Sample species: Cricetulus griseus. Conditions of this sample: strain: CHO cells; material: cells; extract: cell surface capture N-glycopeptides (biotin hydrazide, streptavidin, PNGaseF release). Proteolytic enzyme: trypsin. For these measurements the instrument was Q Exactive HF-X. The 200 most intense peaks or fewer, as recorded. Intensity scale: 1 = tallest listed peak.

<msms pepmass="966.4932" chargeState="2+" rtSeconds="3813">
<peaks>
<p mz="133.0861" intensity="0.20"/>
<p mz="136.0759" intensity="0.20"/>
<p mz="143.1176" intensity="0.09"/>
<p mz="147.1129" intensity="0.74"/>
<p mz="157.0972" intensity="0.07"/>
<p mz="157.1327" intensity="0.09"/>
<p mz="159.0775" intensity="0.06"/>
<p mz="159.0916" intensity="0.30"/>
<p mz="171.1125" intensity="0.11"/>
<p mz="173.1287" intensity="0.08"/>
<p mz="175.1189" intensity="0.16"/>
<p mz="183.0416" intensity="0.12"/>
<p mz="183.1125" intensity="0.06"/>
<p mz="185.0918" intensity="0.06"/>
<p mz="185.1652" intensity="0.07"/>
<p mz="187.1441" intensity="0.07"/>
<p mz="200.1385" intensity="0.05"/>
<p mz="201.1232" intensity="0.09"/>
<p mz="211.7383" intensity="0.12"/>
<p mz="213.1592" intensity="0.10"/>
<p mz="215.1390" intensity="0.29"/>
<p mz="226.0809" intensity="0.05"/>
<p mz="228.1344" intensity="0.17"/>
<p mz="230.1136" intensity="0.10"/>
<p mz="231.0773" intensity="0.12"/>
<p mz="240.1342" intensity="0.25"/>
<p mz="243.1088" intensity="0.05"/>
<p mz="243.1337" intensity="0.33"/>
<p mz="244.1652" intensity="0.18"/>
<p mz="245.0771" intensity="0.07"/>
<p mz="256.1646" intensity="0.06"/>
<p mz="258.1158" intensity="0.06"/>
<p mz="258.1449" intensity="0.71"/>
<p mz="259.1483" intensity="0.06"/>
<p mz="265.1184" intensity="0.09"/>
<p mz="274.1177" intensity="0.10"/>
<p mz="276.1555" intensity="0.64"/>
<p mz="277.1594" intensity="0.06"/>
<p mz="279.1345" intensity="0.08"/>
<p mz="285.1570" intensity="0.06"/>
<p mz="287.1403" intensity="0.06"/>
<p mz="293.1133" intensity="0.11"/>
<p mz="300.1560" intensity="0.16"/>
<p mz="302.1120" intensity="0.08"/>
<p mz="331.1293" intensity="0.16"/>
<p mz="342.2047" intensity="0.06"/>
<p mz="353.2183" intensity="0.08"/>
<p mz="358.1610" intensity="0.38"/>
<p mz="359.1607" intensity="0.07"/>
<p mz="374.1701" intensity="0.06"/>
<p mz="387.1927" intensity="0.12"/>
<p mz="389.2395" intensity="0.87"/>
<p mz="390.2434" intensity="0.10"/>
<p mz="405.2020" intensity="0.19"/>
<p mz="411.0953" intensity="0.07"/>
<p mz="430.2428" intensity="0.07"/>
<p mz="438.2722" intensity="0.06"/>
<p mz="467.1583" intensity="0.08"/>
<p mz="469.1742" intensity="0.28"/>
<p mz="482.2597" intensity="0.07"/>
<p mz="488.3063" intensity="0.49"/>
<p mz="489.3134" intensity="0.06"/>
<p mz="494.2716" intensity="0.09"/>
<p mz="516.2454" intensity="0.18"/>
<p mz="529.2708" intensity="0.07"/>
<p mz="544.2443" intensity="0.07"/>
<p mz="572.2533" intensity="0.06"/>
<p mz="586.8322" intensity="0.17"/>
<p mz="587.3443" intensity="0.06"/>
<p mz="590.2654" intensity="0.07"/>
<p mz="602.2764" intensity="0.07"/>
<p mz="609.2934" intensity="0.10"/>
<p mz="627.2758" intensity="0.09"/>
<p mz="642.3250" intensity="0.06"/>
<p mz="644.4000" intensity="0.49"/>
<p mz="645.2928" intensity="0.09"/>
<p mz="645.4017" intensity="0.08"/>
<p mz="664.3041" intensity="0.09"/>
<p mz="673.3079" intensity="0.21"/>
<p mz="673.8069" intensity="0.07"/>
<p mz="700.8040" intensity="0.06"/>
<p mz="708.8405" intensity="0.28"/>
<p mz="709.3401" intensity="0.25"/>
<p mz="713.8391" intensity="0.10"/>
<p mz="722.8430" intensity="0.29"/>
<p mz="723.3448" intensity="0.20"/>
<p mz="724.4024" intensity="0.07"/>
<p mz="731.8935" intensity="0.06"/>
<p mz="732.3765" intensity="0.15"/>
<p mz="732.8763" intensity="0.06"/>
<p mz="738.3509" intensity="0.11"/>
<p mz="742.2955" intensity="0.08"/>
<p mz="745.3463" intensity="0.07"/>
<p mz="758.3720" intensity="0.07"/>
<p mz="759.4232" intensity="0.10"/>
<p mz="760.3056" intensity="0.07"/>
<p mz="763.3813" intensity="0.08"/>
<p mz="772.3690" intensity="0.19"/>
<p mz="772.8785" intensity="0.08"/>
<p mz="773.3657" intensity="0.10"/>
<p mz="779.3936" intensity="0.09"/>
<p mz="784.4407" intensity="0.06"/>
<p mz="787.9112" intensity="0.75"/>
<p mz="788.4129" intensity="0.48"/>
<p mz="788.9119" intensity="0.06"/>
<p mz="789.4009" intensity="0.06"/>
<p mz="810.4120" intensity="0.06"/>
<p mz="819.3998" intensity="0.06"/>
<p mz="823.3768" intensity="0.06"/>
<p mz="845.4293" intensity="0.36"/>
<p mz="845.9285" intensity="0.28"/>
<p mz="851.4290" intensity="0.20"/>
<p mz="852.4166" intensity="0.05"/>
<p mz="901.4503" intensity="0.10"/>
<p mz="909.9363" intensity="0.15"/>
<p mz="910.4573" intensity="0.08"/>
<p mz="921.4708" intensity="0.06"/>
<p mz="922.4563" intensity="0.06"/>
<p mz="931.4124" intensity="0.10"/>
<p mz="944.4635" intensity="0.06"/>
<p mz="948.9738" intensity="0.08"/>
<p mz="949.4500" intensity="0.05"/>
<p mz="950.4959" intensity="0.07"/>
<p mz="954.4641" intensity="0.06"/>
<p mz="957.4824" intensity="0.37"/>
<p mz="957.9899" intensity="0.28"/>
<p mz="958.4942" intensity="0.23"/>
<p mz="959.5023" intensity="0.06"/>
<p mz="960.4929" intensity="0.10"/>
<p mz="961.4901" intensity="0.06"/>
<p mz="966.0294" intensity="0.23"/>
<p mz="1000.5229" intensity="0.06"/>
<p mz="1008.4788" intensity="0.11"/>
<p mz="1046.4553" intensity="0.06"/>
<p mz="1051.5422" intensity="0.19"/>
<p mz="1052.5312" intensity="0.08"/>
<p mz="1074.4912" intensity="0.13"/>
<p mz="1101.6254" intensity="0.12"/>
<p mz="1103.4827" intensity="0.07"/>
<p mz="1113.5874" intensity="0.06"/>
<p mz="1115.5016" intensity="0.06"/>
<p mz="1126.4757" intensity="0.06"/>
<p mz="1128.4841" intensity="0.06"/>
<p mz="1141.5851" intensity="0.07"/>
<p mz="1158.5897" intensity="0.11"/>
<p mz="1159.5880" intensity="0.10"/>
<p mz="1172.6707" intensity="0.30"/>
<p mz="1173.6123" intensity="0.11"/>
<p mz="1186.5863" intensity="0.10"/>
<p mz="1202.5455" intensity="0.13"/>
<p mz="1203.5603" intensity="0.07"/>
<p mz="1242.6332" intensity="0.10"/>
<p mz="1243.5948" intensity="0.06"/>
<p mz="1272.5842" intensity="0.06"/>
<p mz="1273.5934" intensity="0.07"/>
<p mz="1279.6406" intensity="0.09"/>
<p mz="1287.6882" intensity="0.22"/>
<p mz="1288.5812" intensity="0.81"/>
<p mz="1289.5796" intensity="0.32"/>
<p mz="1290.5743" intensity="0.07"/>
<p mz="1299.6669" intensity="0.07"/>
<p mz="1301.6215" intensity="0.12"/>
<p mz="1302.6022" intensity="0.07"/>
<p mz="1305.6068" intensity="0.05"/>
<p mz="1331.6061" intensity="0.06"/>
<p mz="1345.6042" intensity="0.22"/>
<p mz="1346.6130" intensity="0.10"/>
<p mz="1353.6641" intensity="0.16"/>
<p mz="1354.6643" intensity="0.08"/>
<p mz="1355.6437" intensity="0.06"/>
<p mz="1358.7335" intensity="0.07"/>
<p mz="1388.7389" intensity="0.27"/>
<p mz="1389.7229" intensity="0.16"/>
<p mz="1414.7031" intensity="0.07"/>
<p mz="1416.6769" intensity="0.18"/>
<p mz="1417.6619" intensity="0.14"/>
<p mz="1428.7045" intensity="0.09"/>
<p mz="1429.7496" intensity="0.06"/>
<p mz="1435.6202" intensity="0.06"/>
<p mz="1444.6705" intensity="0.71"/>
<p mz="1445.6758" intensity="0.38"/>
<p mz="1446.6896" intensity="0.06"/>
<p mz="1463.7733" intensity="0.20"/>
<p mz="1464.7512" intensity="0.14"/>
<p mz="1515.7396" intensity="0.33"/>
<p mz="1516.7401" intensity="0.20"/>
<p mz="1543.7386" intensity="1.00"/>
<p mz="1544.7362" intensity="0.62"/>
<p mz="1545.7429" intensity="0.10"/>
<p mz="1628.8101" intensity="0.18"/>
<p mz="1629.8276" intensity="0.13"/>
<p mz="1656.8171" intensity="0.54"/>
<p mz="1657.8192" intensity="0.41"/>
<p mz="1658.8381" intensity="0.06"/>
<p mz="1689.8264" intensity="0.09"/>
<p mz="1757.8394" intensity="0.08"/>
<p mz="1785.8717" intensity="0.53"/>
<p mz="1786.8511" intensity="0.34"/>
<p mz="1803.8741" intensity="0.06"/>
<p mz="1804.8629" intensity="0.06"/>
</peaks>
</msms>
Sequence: LEN(+0.98)WTDASRVDGVVLEK
Match confidence: almost certain
Modifications: deamidation on N3
Theoretical neutral mass: 1930.9636 Da
Mass error: +4.3 ppm
Matched intensity: 61%
Backbone bonds with an ion: 15 of 16
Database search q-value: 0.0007
Residues the ladder does not order: S8-R9
Fragment matches:
147.11  y1
157.10  GV internal
159.08  AS internal
159.09  imm. W
185.17  VL-CO internal
213.16  VL internal
215.14  a2
243.13  b2
245.08  EN(+0.98) internal
256.16  GVV internal
258.14  y2-H2O
259.15  y2-H2O iso1
274.12  N(+0.98)W-CO internal
276.16  y2
277.16  y2 iso1
302.11  N(+0.98)W internal
342.20  VLE internal
358.16  b3
359.16  b3 iso1
389.24  y3
390.24  y3 iso1
488.31  y4
489.31  y4 iso1
516.25  a4
544.24  b4
586.83  y11++
627.28  b5-H2O
644.40  y6
645.29  b5
645.40  y6 iso1
664.30  b12-H2O++
673.31  b12++
673.81  b12++ iso1
713.84  b13-H2O++
722.84  b13++
723.34  b13++ iso1
742.30  b6-H2O
759.42  y7
760.31  b6
763.38  b14-H2O++
772.37  b14++
779.39  y14-NH3++
787.91  y14++
788.41  y14++ iso1
788.91  y14++ iso2
845.43  y15++
845.93  y15++ iso1
909.94  y16++
957.48  prec-H2O++
957.99  prec-H2O++ iso1
958.49  prec-H2O++ iso2
1074.49  b9
1101.63  y10
1172.67  y11
1287.69  y12
1288.58  b11
1289.58  b11 iso1
1290.57  b11 iso2
1345.60  b12
1346.61  b12 iso1
1388.74  y13
1416.68  a13
1444.67  b13
1445.68  b13 iso1
1446.69  b13 iso2
1515.74  a14
1516.74  a14 iso1
1543.74  b14
1544.74  b14 iso1
1545.74  b14 iso2
1656.82  b15
1657.82  b15 iso1
1689.83  y15
1785.87  b16